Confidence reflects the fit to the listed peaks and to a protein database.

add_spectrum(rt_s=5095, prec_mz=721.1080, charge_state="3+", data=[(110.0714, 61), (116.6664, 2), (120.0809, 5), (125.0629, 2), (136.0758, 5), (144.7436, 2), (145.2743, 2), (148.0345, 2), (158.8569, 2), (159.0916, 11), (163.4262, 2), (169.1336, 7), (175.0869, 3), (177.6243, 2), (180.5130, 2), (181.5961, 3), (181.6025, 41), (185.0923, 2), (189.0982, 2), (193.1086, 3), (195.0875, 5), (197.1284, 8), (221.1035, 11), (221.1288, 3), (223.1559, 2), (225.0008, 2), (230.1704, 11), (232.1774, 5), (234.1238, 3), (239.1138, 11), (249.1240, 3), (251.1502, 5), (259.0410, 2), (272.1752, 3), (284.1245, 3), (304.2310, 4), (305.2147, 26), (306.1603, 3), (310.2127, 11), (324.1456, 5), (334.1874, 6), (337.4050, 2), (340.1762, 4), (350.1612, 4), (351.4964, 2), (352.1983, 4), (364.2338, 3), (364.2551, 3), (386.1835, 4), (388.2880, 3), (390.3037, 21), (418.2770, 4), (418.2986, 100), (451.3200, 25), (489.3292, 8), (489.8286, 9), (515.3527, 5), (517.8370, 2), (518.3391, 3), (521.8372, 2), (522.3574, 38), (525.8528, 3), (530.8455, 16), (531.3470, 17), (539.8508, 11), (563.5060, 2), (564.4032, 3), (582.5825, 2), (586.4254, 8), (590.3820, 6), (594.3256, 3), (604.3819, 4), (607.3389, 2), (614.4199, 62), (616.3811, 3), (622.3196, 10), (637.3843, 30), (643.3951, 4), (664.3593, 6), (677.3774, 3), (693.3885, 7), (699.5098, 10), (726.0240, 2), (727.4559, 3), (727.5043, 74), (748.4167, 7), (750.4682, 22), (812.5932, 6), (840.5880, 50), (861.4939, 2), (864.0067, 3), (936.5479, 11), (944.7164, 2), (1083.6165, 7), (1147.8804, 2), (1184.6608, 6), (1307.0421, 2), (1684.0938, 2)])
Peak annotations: imm(H) at 110.0714; imm(F) at 120.0809; imm(W) at 159.0916; internal PV-CO at 169.1336; internal PV at 197.1284; internal HT-H2O at 221.1035; internal TF-CO at 221.1288; internal IH-CO at 223.1559; internal HT at 239.1138; internal TF at 249.1240; internal IH at 251.1502; intact tag at 305.2147; internal PVL at 310.2127; internal IHT-H2O at 334.1874; internal IHT at 352.1983; internal LIH at 364.2338; internal HTF at 386.1835; a1 at 390.3037; b1 at 418.2986; y1 at 451.3200; b6++ at 489.3292; b6++ M+1 at 489.8286; b2 at 515.3527; y2 at 522.3574; b7-H2O++ at 530.8455; b7-H2O++ M+1 at 531.3470; b7++ at 539.8508; a3 at 586.4254; b8-H2O++ at 604.3819; b3 at 614.4199; y3 at 637.3843; a4 at 699.5098; b4 at 727.5043; y4 at 750.4682; a5 at 812.5932; b5 at 840.5880; y5 at 936.5479; y6 at 1083.6165; y7 at 1184.6608
Peptide: [TMTpro]-LPVLIHTFWIDAK[TMTpro]
P(correct): 99%
Other contenders: none
Modified residues: a TMTpro tag on the N-terminus and a TMTpro tag on K13
Elemental formula: C93[13C]14H167N19[15N]4O23
Monoisotopic mass: 2160.2956 Da
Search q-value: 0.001
Source protein: Metaxin-1 (Mtx1, P47802)
Protein positions: 105-117
Organism: Mus musculus
Neutral mass: 2160.302 Da

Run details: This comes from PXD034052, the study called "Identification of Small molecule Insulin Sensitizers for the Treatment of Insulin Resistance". The biological material was derived from Mus musculus. Recorded for this sample: multiplex: pooled TMTpro-16plex channels of mixed experimental conditions. Digestion enzyme: trypsin. Mass spectrometer Orbitrap Eclipse, fragmentation HCD.